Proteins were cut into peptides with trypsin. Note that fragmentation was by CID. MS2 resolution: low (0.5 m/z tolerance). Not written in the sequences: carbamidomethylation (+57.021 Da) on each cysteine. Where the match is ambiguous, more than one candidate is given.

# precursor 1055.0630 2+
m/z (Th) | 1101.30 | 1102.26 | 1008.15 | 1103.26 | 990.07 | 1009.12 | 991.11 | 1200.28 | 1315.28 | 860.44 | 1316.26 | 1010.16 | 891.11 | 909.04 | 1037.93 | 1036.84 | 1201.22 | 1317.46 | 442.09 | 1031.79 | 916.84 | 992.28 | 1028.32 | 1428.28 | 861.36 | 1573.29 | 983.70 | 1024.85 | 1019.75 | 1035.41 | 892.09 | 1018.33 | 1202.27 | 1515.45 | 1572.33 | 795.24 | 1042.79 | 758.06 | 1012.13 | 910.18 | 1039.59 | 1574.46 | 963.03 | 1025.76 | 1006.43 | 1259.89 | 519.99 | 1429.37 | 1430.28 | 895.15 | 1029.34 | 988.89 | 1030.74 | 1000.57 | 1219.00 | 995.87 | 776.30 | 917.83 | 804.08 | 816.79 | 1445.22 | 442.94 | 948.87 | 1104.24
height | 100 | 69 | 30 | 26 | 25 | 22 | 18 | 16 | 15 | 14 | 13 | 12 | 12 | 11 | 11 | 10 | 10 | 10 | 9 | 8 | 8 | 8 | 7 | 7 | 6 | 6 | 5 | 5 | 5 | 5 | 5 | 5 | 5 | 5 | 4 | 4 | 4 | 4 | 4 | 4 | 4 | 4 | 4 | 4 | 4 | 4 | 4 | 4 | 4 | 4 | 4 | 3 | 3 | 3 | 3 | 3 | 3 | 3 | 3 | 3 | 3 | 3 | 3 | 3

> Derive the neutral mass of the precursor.
Take the m/z, subtract 1.00728, multiply what remains by 2, and you get 2108.111 Da.

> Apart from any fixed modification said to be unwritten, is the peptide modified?
No reportable modification.

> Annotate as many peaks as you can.
758.06 is y14^2+; 804.08 is y7; 860.44 is y16^2+; 891.11 is y8 or b8-H2O; 909.04 is b8; 910.18 is b8 isotope; 916.84 is y17^2+; 990.07 is b9-H2O or y18^2+; 1008.15 is b9; 1009.12 is b9 isotope; 1101.30 is y10; 1102.26 is y10 isotope; 1200.28 is y11 or b11-H2O; 1315.28 is y12; 1316.26 is y12 isotope

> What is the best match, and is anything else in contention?
EFLFGSLDVPLSNLETSLK (almost certain, 99%)

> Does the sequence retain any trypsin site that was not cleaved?
It has none.